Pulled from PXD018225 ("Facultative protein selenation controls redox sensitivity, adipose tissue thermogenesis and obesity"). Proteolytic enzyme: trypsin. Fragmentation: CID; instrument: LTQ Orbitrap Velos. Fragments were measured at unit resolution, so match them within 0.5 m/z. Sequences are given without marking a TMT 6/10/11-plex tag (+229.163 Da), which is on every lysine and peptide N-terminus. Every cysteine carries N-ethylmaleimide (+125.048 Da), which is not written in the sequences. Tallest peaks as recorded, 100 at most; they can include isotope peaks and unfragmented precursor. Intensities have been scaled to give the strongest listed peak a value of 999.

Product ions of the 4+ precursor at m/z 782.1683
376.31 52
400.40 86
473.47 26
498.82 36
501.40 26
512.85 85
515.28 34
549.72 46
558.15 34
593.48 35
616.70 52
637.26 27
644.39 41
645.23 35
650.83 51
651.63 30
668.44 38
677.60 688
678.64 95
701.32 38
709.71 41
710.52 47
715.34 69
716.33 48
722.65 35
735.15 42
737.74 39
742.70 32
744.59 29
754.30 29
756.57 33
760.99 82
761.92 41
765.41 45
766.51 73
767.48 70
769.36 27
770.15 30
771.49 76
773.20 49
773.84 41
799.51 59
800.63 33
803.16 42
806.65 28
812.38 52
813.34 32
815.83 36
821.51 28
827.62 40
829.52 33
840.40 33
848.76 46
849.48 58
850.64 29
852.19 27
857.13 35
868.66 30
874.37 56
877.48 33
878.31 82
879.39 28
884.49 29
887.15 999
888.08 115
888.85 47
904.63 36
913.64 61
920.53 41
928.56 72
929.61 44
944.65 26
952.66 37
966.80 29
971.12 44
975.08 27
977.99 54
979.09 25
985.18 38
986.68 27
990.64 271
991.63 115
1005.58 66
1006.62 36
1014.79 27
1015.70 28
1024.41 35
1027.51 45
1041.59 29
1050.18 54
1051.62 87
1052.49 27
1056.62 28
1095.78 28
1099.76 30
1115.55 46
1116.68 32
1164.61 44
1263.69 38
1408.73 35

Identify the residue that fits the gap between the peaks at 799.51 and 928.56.
Observed difference: 129.05. Matching residue: glutamate (E). Residue mass: 129.04.

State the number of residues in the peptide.
Residues: 23.

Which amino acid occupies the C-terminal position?
It is arginine (R).

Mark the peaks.
- y5, 799.51
- y5^2, 400.40
- y6, 928.56
- y11^2, 677.60
- y16^2, 1051.62
- b2, 515.28
- b7^2, 512.85
- b12^2, 887.15
- y5+i, 800.63
- y6+i, 929.61

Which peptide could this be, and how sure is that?
ERPGLIEFEECDPASAVEGIKPR (confidence 99%)

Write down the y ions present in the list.
y5, y6, y11 and y16.

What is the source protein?
F-BAR domain only protein 2 (Fcho2, Q3UQN2), residues 263 to 285.

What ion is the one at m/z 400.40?
At m/z 400.40: y5^2, corresponding to the last 5 residues (GIKPR), charge 2+.